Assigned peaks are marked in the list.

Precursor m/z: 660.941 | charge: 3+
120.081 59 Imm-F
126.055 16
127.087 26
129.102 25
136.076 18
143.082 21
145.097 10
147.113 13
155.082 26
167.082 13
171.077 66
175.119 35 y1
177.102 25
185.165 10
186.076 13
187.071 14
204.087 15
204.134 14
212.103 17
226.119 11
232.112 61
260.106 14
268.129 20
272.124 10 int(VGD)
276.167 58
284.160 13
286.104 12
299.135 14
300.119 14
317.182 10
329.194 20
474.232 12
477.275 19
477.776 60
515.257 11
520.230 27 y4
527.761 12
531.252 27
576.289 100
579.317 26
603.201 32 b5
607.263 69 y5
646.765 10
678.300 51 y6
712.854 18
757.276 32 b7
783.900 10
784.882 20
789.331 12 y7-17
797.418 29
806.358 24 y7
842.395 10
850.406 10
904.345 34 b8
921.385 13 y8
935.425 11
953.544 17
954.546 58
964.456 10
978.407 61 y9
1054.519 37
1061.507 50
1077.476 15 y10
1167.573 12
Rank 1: C(cam)GPC(cam)QPGFVGDQASGC(cam)QR (99%)
Modifications: carbamidomethylation on C1, carbamidomethylation on C4 and carbamidomethylation on C16; Elemental formula: C78H121N27O28S3; Calculated monoisotopic mass: 1979.8037 Da; Backbone bonds with an ion: 10 of 17; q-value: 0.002; Protein match: Cartilage oligomeric matrix protein (COMP, P49747); Protein positions: 206-223; Measured neutral mass: 1979.801 Da; Order taken from the database: C1-Q5, P6-G7, G15-Q17

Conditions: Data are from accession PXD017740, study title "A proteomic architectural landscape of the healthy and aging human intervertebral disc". In terms of species, the sample is from Homo sapiens. Sample details: material: intervertebral disc; extract: 4M guanidine hydrochloride extract, tryptic peptides; fraction: high pH reversed-phase fraction 2. Enzymatic digestion was performed using trypsin. The measurements used Orbitrap Fusion Lumos as the mass spectrometer and HCD for fragmentation.